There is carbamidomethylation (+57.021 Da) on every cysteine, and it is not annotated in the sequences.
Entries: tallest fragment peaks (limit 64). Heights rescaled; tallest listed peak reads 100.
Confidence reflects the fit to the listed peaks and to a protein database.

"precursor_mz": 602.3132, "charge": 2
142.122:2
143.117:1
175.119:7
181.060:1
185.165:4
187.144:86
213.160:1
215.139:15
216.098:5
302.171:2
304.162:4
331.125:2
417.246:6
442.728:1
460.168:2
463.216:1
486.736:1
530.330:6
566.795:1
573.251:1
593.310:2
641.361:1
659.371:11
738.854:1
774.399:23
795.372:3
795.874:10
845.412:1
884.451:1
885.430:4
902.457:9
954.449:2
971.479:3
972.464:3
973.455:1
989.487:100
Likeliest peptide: TISQDEILER
Estimated confidence: confident, 99%
Modifications: none; Share of listed intensity explained: 91%; Cleavages seen: 8 of 9; Stretches of unproven order: T1-I2
Interpreted peaks:
m/z 175.119: y1
m/z 187.144: a2
m/z 215.139: b2
m/z 216.098: SQ internal
m/z 302.171: b3
m/z 304.162: y2
m/z 331.125: SQD internal
m/z 417.246: y3
m/z 442.728: y7-H2O^2+
m/z 460.168: SQDE internal
m/z 486.736: y8-NH3^2+
m/z 530.330: y4
m/z 593.310: p-H2O^2+
m/z 641.361: y5-H2O
m/z 659.371: y5
m/z 774.399: y6
m/z 884.451: y7-H2O
m/z 885.430: y7-NH3
m/z 902.457: y7
m/z 971.479: y8-H2O
m/z 972.464: y8-NH3
m/z 989.487: y8

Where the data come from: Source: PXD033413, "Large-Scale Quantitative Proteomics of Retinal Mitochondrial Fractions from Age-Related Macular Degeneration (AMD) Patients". The material is from Homo sapiens. Conditions of this sample: material: retinal pigment epithelium, organelle-enriched fraction; clinical group: no AMD (Minnesota Grading System stage 1). Protease used: trypsin. These spectra were measured on Orbitrap Fusion Lumos.